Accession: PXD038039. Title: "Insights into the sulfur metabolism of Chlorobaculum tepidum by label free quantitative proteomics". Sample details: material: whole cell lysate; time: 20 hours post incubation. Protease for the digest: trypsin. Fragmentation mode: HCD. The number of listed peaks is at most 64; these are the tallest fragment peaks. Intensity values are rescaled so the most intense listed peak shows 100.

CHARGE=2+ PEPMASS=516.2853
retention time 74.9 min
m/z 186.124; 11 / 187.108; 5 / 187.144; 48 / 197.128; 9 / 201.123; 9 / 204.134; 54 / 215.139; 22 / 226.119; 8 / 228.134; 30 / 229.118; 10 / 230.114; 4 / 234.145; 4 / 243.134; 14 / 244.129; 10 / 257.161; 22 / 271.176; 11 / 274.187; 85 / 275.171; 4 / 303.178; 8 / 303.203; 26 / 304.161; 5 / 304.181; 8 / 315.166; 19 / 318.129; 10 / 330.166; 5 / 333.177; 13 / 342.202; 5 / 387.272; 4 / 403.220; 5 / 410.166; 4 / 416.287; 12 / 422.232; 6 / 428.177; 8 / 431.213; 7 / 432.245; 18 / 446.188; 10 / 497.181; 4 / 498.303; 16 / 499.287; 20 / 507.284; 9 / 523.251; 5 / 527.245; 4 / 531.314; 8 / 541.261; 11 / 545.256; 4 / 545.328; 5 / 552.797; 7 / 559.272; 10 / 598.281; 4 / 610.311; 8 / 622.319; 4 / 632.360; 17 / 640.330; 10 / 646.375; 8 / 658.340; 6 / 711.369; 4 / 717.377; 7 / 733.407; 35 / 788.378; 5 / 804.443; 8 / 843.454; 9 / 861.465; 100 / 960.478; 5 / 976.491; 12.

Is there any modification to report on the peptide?
No.

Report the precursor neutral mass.
1030.556 Da, which is the difference m/z − 1.00728 multiplied by 2.

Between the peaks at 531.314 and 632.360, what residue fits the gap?
The difference is 101.046, which corresponds to threonine (T), residue mass 101.048.

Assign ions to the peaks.
204.134 y2, 303.203 y3, 416.287 y4, 531.314 y5, 632.360 y6, 733.407 y7, 804.443 y8, 861.465 y9, 228.134 b3, 186.124 y2-H2O, 187.108 y2-NH3, 843.454 y9-H2O, 422.232 y9-H2O++, 598.281 b7-H2O, 711.369 b8-H2O, 507.284 precursor-H2O++, 230.114 internal-GAT, 318.129 internal-TTD, 330.166 internal-TDI, 431.213 internal-TTDI

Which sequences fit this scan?
GIGATTDIVGK
P(correct): 90%

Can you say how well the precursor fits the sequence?
The calculated value is m/z 516.2902, and the resulting error is -9.5 ppm.